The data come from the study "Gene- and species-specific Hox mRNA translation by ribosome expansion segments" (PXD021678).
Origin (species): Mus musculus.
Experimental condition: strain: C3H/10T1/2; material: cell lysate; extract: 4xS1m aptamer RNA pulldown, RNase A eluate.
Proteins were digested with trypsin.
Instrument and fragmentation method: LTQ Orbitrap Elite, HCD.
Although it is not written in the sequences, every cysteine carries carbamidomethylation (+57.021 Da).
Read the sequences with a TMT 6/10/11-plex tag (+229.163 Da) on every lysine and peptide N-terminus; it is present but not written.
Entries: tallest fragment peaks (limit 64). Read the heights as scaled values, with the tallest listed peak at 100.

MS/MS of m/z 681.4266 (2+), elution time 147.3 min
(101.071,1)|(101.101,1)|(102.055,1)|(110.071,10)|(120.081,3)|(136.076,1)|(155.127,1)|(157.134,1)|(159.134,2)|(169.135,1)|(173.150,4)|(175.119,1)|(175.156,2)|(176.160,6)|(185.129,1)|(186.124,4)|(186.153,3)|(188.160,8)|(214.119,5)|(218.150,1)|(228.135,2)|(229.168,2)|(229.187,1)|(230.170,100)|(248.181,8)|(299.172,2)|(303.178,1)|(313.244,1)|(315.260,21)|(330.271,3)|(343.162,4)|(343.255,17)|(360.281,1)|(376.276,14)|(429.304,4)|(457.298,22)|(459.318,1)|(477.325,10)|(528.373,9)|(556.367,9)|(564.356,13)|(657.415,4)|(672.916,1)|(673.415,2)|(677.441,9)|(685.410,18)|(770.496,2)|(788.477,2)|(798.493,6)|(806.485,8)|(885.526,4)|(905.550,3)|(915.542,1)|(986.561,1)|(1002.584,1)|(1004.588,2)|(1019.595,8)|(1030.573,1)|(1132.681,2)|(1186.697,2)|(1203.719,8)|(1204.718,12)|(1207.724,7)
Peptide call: INVELSTK
Estimated probability: 0.99
Next best: none in contention
PTMs: only the fixed ones
Precursor error: +4.0 ppm
Intensity explained: 74%
Cleavages seen: 7 of 7
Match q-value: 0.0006
Neutral mass: 1360.839 Da
Stretches of unproven order: none
Identified fragments: 102.055 [immonium E]; 186.124 [int NV-CO]; 214.119 [int NV]; 230.170 [tag ion]; 315.260 [a1]; 343.162 [int NVE]; 343.255 [b1]; 376.276 [y1]; 429.304 [a2]; 457.298 [b2]; 459.318 [y2-H2O]; 477.325 [y2]; 528.373 [a3]; 556.367 [b3]; 564.356 [y3]; 657.415 [a4]; 672.916 [prec-NH3++]; 673.415 [prec-NH3++ isotope]; 677.441 [y4]; 685.410 [b4]; 770.496 [a5]; 788.477 [y5-H2O]; 798.493 [b5]; 806.485 [y5]; 885.526 [b6]; 905.550 [y6]; 1019.595 [y7]